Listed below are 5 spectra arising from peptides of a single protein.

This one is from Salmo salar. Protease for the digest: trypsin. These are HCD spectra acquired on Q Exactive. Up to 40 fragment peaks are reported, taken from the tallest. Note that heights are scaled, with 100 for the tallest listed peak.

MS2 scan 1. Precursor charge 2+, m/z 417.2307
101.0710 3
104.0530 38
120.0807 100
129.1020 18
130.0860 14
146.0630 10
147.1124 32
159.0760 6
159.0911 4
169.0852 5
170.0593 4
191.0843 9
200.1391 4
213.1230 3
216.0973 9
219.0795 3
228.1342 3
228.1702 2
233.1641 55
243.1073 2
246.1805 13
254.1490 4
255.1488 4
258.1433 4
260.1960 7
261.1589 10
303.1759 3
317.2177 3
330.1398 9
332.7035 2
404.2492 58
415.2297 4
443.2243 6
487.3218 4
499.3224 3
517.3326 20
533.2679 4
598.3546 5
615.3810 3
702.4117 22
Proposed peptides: {"MSQNILK": 0.99}
Peaks accounted for: 147.11 = y1 | 260.20 = y2 | 487.32 = y4 | 615.38 = y5 | 702.41 = y6 | 219.08 = b2 | 129.10 = y1-H2O | 130.09 = y1-NH3 | 598.35 = y5-NH3 | 191.08 = a2 | 330.14 = internal SQN | 443.22 = internal SQNI | 101.07 = immonium Q | 104.05 = immonium M

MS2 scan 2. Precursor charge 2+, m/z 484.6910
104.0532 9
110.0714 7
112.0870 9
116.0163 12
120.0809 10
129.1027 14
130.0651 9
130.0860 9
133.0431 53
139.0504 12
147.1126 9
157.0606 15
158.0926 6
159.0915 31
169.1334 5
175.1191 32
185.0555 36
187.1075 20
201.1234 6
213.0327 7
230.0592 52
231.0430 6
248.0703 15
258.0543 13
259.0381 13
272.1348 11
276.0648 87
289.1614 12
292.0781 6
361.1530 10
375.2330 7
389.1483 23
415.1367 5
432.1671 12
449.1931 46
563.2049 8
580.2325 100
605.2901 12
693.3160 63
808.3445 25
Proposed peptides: {"C(cam)DIMC(cam)NR": 0.99}
Peaks accounted for: 175.12 = y1 | 289.16 = y2 | 449.19 = y3 | 580.23 = y4 | 693.32 = y5 | 808.34 = y6 | 276.06 = b2 | 389.15 = b3 | 158.09 = y1-NH3 | 272.13 = y2-NH3 | 432.17 = y3-NH3 | 563.20 = y4-NH3 | 258.05 = b2-H2O | 133.04 = a1 | 248.07 = a2 | 361.15 = a3 | 292.08 = internal MC(cam) | 104.05 = immonium M | 112.09 = immonium R-NH3

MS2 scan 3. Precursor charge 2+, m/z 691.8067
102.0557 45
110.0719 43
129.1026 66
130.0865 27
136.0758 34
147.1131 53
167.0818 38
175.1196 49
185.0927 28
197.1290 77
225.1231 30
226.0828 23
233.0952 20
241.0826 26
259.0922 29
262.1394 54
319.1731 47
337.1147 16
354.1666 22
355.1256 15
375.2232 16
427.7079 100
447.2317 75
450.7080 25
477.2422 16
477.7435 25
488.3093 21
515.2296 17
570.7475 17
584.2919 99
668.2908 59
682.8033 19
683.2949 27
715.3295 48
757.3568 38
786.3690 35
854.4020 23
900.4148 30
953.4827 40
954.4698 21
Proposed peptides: {"(pyro)-QIEENAMHQGSR": 0.99}
Peaks accounted for: 175.12 = y1 | 319.17 = y3 | 447.23 = y4 | 584.29 = y5 | 715.33 = y6 | 786.37 = y7 | 900.41 = y8 | 450.71 = y8(2+) | 515.23 = y9(2+) | 225.12 = b2 | 354.17 = b3 | 668.29 = b6 | 570.75 = y10-H2O(2+) | 197.13 = a2 | 682.80 = precursor-H2O(2+) | 683.29 = precursor-NH3(2+) | 241.08 = internal EE-H2O | 259.09 = internal EE | 102.06 = immonium E | 110.07 = immonium H

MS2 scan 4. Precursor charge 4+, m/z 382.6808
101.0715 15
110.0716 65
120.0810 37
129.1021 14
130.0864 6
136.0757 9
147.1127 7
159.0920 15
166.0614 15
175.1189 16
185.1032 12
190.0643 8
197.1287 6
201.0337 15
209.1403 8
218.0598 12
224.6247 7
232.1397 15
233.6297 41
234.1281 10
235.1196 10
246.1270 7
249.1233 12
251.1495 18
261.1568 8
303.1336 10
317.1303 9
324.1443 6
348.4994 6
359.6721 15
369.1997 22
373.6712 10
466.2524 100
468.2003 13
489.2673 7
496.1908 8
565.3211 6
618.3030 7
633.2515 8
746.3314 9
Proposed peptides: {"GC(cam)IHWGDHVPHGR": 0.99}
Peaks accounted for: 175.12 = y1 | 232.14 = y2 | 369.20 = y3 | 185.10 = y3(2+) | 466.25 = y4 | 233.63 = y4(2+) | 565.32 = y5 | 218.06 = b2 | 468.20 = b4 | 190.06 = a2 | 197.13 = internal VP | 235.12 = internal PH | 251.15 = internal IH | 324.14 = internal HW | 496.19 = internal HWGD | 110.07 = immonium H | 159.09 = immonium W

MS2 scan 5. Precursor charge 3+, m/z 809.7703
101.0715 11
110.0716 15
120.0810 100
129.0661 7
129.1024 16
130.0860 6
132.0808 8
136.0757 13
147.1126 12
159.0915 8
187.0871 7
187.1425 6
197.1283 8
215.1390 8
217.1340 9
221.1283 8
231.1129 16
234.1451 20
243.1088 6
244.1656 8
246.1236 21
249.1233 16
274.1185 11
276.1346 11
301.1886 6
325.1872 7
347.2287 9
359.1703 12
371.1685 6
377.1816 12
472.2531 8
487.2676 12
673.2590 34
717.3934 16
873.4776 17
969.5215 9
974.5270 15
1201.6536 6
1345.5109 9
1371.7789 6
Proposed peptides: {"GAFTLTQSLHGLGGLTGVNQQISK": 0.99}
Peaks accounted for: 147.11 = y1 | 234.15 = y2 | 347.23 = y3 | 717.39 = y6 | 873.48 = y8 | 974.53 = y9 | 1201.65 = y12 | 969.52 = y19(2+) | 129.07 = b2 | 276.13 = b3 | 377.18 = b4 | 129.10 = y1-H2O | 130.09 = y1-NH3 | 359.17 = b4-H2O | 472.25 = b5-H2O | 101.07 = a2 | 187.14 = internal TL-CO | 197.13 = internal TL-H2O | 215.14 = internal TL | 221.13 = internal FT-CO | 231.11 = internal FT-H2O | 243.11 = internal NQ | 249.12 = internal FT | 371.17 = internal NQQ | 110.07 = immonium H | 120.08 = immonium F

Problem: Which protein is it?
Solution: Uncharacterized protein (LOC106570873, A0ABM3CXL7).